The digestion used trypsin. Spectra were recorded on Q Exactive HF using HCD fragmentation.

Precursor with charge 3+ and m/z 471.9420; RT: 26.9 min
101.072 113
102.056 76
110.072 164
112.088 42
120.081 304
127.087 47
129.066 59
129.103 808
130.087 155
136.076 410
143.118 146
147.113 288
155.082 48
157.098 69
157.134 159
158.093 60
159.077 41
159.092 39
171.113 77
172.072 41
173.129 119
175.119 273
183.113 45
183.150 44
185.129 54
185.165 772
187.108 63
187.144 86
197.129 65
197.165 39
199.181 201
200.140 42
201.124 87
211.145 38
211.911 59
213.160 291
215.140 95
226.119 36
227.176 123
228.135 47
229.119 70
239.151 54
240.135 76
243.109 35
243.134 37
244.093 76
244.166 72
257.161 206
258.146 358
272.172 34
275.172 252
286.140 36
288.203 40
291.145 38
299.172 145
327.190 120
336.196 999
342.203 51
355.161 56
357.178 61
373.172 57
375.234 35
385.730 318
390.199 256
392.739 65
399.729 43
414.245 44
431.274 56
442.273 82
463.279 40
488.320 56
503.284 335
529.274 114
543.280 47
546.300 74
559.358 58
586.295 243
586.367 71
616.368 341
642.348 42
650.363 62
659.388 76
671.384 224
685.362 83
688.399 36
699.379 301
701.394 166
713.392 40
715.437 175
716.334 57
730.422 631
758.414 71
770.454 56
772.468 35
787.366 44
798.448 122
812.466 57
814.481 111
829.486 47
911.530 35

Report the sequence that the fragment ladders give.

The precursor ion (m/z 471.9420, charge 3+) has a neutral mass of 1412.804 Da.

The y series is read from the C-terminus and starts from water plus a proton (19.018):
y1 147.113: +128.095 = K
y2 275.172: +128.059 = Q
y3 390.199: +115.027 = D
y4 503.284: +113.085 = L/I
y5 616.368: +113.084 = L/I
y6 715.437: +99.069 = V
Last y ion to MH+: 698.37 = an unresolved gap

b series, reading in from the N-terminus, initial value a proton (1.007):
b(n) 414.245: +413.238 = an unresolved gap
b(n) 529.274: +115.029 = D
b(n) 586.295: +57.021 = G
b(n) 699.379: +113.084 = L/I
b(n) 798.448: +99.069 = V
b(n) 911.530: +113.082 = L/I

Reading, N- to C-terminus: [413.238]DGLVLLDQK (unresolved stretches are given as masses). Leu and Ile weigh the same, so both are written L.

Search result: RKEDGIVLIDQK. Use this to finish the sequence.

413.238 = RKE (calculated 413.239)
Its calculated mass is 1412.799 Da, and the precursor gives 1412.804.

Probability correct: 99%
Fragment matches: 129.103 y1-H2O | 258.146 y2-NH3 | 616.368 y5 | 503.284 y4 | 699.379 b6 | 147.113 y1 | 390.199 y3 | 275.172 y2 | 586.295 b5 | 671.384 a6 | 257.161 y2-H2O | 715.437 y6 | 130.087 y1-NH3 | 798.448 b7 | 529.274 b4 | 101.072 imm(Q) | 102.056 imm(E) | 357.178 internal-IDQ | 373.172 y3-NH3 | 770.454 a7 | 342.203 internal-LID | 414.245 b3 | 399.729 b7 2+ | 112.088 imm(R-NH3) | 286.140 internal-DGI | 911.530 b8